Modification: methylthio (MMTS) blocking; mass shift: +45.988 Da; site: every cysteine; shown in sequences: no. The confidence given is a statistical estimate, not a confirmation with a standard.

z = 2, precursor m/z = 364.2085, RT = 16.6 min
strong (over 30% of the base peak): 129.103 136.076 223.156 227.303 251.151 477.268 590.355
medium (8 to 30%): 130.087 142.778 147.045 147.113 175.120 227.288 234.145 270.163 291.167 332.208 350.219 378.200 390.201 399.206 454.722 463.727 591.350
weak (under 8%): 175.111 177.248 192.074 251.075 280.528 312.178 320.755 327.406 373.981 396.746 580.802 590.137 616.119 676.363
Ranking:
1. HLVSGSK	0.99
PTMs: none
Chemical formula: C31H54N10O10
Calculated monoisotopic mass: 726.4024 Da
Mass error: +0.0 ppm
Explained intensity: 47%
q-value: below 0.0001
Order not shown by the fragments: none
Fragment annotation:
mz,ion
147.11,y1
234.15,y2
291.17,y3
378.20,y4
477.27,y5
590.36,y6
251.15,b2
350.22,b3
129.10,y1-H2O
130.09,y1-NH3
332.21,b3-H2O
223.16,a2

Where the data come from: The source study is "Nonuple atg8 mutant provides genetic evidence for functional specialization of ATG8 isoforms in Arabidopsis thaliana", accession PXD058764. Species sampled: Arabidopsis thaliana. Sample conditions: strain: Col-0; material: seedlings, 7-day-old; extract: streptavidin pull-down of biotinylated proteins, on-bead trypsin digest. Digestion enzyme: trypsin. Recorded with HCD fragmentation (instrument: Orbitrap Exploris 480).